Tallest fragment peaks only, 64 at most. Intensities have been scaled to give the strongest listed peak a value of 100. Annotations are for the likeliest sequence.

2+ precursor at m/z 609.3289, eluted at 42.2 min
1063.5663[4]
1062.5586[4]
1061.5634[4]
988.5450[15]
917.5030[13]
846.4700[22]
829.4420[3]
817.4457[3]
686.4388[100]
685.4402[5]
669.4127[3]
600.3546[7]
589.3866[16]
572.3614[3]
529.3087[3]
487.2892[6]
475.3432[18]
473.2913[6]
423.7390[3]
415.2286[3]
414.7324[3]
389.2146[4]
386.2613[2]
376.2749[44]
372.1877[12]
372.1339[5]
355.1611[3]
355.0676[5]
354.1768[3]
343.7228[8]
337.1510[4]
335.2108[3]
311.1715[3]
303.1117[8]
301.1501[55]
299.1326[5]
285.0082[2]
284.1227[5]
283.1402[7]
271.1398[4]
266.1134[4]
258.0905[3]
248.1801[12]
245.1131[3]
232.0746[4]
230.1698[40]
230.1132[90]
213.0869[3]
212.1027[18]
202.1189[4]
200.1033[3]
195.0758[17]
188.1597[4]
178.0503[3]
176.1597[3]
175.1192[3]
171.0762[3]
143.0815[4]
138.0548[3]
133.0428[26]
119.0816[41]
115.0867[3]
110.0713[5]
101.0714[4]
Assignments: 686.4388 -> y_4, 230.1132 -> b_2, 301.1501 -> b_3, 376.2749 -> y_1, 230.1698 -> cleaved tag, 133.0428 -> immonium C(cam), 846.4700 -> y_5, 475.3432 -> y_2, 212.1027 -> b_2-H2O, 589.3866 -> y_3, 988.5450 -> y_7, 917.5030 -> y_6, 372.1877 -> b_4, 303.1117 -> int(AAC[Carbamidomethyl]), 343.7228 -> y_4^2+, 283.1402 -> b_3-H2O, 372.1339 -> int(C[Carbamidomethyl]PN), 284.1227 -> b_3-NH3, 202.1189 -> a_2, 101.0714 -> immonium Q, 232.0746 -> int(AC[Carbamidomethyl]), 143.0815 -> int(AA), 271.1398 -> int(QAA), 115.0867 -> int(AA-CO), 335.2108 -> y_4-NH3^2+, 354.1768 -> b_4-H2O, 415.2286 -> y_5-NH3^2+, 200.1033 -> int(QA), 829.4420 -> y_5-NH3, 669.4127 -> y_4-NH3, 423.7390 -> y_5^2+, 213.0869 -> b_2-NH3, 572.3614 -> y_3-NH3, 311.1715 -> int(PNV), 258.0905 -> int(C[Carbamidomethyl]P), 355.1611 -> b_4-NH3
Best candidate: TQAAC[Carbamidomethyl]PNVK[TMT6plex] (99%)
Modifications: carbamidomethylation on C5 and a TMT 6/10/11-plex tag on K9
Formula: C48[13C]4H89N14[15N]O16S
Mass error: -0.4 ppm
Precursor neutral mass: 1216.643 Da

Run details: The sample was sourced from Equus caballus. Digested with trypsin. Instrument of acquisition: Q Exactive Plus.